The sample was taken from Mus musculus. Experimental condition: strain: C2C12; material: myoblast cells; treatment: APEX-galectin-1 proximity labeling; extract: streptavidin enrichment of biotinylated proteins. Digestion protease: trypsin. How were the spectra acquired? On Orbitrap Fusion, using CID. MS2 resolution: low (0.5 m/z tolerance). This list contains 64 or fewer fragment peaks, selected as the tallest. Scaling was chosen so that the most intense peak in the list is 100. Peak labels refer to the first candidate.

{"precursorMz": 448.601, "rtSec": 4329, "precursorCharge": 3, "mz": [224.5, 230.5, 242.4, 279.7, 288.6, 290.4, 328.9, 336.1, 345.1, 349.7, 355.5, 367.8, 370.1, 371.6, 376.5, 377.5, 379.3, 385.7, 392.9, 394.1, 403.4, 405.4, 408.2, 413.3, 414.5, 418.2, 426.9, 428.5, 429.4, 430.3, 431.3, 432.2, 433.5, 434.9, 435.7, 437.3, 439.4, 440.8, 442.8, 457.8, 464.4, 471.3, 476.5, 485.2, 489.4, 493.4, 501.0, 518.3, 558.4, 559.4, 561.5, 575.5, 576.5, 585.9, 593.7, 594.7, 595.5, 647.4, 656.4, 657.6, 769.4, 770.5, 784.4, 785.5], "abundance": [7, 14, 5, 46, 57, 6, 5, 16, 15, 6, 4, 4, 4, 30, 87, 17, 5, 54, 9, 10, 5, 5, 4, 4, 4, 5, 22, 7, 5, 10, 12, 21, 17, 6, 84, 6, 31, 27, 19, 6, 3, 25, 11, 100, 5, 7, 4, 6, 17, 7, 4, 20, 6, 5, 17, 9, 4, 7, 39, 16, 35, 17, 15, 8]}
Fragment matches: 376.5: y1 +K(+229.16); 575.5: y3 +QA; 288.6: y3++; 345.1: y4++ +I; 493.4: b4; 656.4: b5 +Y; 328.9: b5++; 769.4: b6 +I; 385.7: b6++; 485.2: b8++ +QA; 430.3: y2-NH3; 558.4: y3-NH3; 442.8: parent-H2O+++; 377.5: y1 isotope; 559.4: y3-NH3 isotope; 576.5: y3 isotope; 657.6: b5 isotope; 770.5: b6 isotope
Peptide call: LHEIYIQAK(+229.16) (confidence 90%)
Modified residues: a TMT 6/10/11-plex tag on K9 | Elemental formula: C60[13C]4H103N14[15N]O16 | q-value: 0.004 | Species: Mus musculus